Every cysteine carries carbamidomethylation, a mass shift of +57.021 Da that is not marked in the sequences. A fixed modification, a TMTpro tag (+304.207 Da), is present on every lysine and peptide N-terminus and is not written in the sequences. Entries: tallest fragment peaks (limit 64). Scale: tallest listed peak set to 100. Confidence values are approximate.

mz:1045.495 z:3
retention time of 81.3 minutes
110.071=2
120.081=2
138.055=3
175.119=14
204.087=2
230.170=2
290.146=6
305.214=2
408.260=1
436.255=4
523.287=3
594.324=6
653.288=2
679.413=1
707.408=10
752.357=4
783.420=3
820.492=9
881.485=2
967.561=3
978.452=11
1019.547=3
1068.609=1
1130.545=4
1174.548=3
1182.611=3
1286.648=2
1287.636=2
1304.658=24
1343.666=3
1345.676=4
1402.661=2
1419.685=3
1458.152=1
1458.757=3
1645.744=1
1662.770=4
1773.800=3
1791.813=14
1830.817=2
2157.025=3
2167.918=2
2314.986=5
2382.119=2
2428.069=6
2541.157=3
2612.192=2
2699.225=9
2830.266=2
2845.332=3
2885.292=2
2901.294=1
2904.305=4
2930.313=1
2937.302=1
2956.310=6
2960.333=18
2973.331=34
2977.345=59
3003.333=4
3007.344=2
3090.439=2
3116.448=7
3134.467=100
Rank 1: MSAIIFTCDENEDIGRPEVFSEDR (confidence 99%)
PTMs: only the fixed ones | Chemical formula: C127[13C]7H209N33[15N]2O47S2 | Intensity explained: 61% | Protein: Cation-independent mannose-6-phosphate receptor (Igf2r, G3V824) | Protein positions: 1941-1964 | Taxon: Rattus norvegicus | Observed mass: 3133.463 Da
Peaks accounted for:
120.081,Imm-F
175.119,y1+
290.146,y2+
305.214,whole tag
408.260,a1+
436.255,b1+
523.287,b2+
594.324,b3+
653.288,y5+
679.413,a4+
707.408,b4+
752.357,y6+
820.492,b5+
967.561,b6+
978.452,y8+
1068.609,b7+
1174.548,y10-NH3+
1286.648,y11-H2O+
1287.636,y11-NH3+
1304.658,y11+
1343.666,b9+
1402.661,y12-NH3+
1419.685,y12+
1645.744,y14-NH3+
1662.770,y14+
1773.800,y15-H2O+
1791.813,y15+
1830.817,b13+
2157.025,b16+
2167.918,y18+
2314.986,y19+
2428.069,y20+
2541.157,y21+
2612.192,y22+
2699.225,y23+
2845.332,b22+
3134.467,p+

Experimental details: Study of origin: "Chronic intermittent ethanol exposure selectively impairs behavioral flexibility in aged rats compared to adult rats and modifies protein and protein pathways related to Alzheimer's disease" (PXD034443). Source species: Rattus norvegicus. Sample details: material: hippocampus; time: young adult (8 weeks old at start); tmt mix: ethanol gavage and water gavage rats; fraction: 20. The peptides come from proteins digested with trypsin. MS instrument: Q Exactive HF.